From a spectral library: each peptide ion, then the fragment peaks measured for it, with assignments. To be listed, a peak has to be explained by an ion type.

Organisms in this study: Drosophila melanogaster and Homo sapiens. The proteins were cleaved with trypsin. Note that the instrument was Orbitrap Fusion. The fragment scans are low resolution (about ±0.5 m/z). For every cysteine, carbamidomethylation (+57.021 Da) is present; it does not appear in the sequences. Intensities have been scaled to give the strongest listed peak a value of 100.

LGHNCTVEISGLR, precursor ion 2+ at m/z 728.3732
171.11	29	b(2)
175.16	30	y(1)
308.12	39	b(3)
432.24	21	y(4)
545.32	16	y(5)
643.40	100	y(11)^2
656.24	16	y(6)-H2O
672.01	39	y(12)^2
674.30	26	y(6)
719.54	65	prec-H2O^2
874.40	19	y(8)
1034.46	28	y(9)
1035.44	21	y(9) M+1
1148.51	49	y(10)
1149.44	25	y(10) M+1
Match confidence: 0.99